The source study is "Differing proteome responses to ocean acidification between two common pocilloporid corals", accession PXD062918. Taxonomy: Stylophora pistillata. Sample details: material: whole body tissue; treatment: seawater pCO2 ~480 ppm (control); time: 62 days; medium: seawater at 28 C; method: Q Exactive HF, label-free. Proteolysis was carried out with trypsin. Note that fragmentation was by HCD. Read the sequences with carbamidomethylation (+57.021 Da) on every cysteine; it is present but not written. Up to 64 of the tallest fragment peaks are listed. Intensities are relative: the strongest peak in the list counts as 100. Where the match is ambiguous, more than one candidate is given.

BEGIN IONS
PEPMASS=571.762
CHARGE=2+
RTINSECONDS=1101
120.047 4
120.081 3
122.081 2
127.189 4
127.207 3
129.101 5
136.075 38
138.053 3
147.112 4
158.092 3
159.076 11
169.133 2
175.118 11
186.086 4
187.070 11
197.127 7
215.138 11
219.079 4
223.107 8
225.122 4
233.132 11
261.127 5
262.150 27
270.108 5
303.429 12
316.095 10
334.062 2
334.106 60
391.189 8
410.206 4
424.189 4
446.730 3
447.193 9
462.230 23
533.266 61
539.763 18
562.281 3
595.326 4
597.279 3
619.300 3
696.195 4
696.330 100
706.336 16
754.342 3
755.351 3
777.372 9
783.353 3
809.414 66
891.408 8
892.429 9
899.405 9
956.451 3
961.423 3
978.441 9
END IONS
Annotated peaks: {"immonium Y": 136.075, "y1-17": 158.092, "a2": 159.076, "y1": 175.118, "b2": 187.070, "internal AM(+15.99)": 219.079, "internal M(+15.99)L-28": 233.132, "internal M(+15.99)L": 261.127, "y2": 262.150, "b3-64": 270.108, "b3-18": 316.095, "b3": 334.106, "y3": 391.189, "internal M(+15.99)LY": 424.189, "b4": 447.193, "y4": 462.230, "y5": 533.266, "precursor-64^2+": 539.763, "y6": 696.330, "y7": 809.414, "y8": 956.451}
Peptide candidates:
1. DAM(+15.99)LYAAESR [near certain]
Modified residues: oxidation on M3
Formula: C47H75N13O18S
Theoretical neutral mass: 1141.5074 Da
Bonds covered: 8 of 9
From protein: Clathrin heavy chain (CLTC, A0A2B4RPA9)
Residues: 1445-1454
Measured neutral mass: 1141.509 Da